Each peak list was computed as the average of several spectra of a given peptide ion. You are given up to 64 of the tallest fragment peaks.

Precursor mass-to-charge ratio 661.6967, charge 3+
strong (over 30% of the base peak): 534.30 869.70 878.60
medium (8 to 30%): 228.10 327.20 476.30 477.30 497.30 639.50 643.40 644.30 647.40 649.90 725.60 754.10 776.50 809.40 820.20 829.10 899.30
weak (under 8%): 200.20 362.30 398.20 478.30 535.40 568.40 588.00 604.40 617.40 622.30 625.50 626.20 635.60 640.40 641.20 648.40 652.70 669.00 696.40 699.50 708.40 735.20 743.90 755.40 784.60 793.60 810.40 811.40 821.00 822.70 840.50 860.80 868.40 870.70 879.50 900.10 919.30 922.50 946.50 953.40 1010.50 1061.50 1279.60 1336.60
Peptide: NIVAVAAGIIDGLELGDNTK, 0.99
Source protein: Glycerol-3-phosphate dehydrogenase [NAD(+)] 2 (gpd2, Q09845) | Stretches of unproven order: N1-I2, G12-L13, N18-K20
Peaks accounted for: 362.30 = y3 | 477.30 = y4 | 534.30 = y5 | 647.40 = y6 | 776.50 = y7 | 946.50 = y9 | 1061.50 = y10 | 588.00 = y11^2+ | 708.40 = y14^2+ | 743.90 = y15^2+ | 793.60 = y16^2+ | 829.10 = y17^2+ | 878.60 = y18^2+ | 228.10 = b2 | 327.20 = b3 | 398.20 = b4 | 497.30 = b5 | 568.40 = b6 | 639.50 = b7 | 696.40 = b8 | 809.40 = b9 | 922.50 = b10 | 604.40 = b13^2+ | 669.00 = b14^2+ | 725.60 = b15^2+ | 754.10 = b16^2+ | 820.20 = y17-18^2+ | 869.70 = y18-18^2+ | 622.30 = b7-17 | 200.20 = a2 | 478.30 = y4 M+1 | 535.40 = y5 M+1 | 640.40 = b7 M+1 | 648.40 = y6 M+1 | 810.40 = b9 M+1

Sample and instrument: The sample under study is from Schizosaccharomyces pombe. Fragmented using CID. Expect fragment mass errors of up to 0.5 m/z.